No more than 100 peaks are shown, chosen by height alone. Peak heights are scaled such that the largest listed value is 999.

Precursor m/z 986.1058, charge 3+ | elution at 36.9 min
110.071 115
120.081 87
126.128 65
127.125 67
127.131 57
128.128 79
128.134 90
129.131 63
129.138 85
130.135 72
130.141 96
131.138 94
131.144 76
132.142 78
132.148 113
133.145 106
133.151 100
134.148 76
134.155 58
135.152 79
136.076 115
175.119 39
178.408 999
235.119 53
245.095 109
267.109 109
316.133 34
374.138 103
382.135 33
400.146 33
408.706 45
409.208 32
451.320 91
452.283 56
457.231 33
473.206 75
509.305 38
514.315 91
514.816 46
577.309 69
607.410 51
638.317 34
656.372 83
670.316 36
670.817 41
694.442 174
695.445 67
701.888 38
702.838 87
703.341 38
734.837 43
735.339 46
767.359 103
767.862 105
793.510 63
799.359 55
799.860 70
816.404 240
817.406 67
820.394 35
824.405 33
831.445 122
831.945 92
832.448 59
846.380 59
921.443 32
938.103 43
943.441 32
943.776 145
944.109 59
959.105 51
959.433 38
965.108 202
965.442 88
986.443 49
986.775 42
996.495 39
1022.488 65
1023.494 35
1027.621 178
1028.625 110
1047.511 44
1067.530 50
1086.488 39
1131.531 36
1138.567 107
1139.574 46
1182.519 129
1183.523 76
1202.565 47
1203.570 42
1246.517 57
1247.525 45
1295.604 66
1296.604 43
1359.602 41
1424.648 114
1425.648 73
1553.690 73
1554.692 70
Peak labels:
y1 +R	175.119
y9	1086.488
y10 +C[Carbamidomethyl]	1246.517
y11 +I	1359.602
b1 +[TMTpro]-F	452.283
b2 +G	509.305
b3 +F	656.372
b4 +C[Carbamidomethyl]	816.404
b7 +PM[Oxidation]A	1131.531
b8 +A	1202.565
b9^2 +H	670.316
b10^2 +E	734.837
b11^2 +E	799.359
y5-CH4SO	577.309
y7-CH4SO	820.394
y8-CH4SO	921.443
y9-CH4SO	1022.488
y10-CH4SO	1182.519
y11-CH4SO	1295.604
y12-CH4SO	1424.648
y13-CH4SO	1553.690
b6-CH4SO	996.495
b7-CH4SO	1067.530
b8-CH4SO	1138.567
Imm-H	110.071
Imm-F	120.081
Imm-Y	136.076
reporter	126.128
reporter	127.125
reporter	127.131
reporter	128.128
reporter	128.134
reporter	129.131
reporter	129.138
reporter	130.135
reporter	130.141
reporter	131.138
reporter	131.144
reporter	132.142
reporter	132.148
reporter	133.145
reporter	133.151
reporter	134.148
reporter	134.155
reporter	135.152
b9^2 isotope	670.817
b10^2 isotope	735.339
b11^2 isotope	799.860
b4 isotope	817.406
y9-CH4SO isotope	1023.494
b8-CH4SO isotope	1139.574
y10-CH4SO isotope	1183.523
b8 isotope	1203.570
y10 isotope	1247.525
y11-CH4SO isotope	1296.604
y12-CH4SO isotope	1425.648
y13-CH4SO isotope	1554.692
Possible peptides:
#1 [TMTpro]-FGFC[Carbamidomethyl]PM[Oxidation]AAHEEIC[Carbamidomethyl]TTNEGVM[Oxidation]YR 0.99
Modified residues: a TMTpro tag on the N-terminus, carbamidomethylation on C4, oxidation on M6, carbamidomethylation on C13 and oxidation on M20 | Calculated monoisotopic mass: 2955.2984 Da | Precursor mass error: -1.0 ppm | Bond coverage: 12 of 21 | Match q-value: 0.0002 | Species: Homo sapiens | Measured neutral mass: 2955.296 Da

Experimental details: The origin of the sample is Homo sapiens. Enzyme: trypsin. MS2 spectra: HCD, acquired on Orbitrap Fusion Lumos.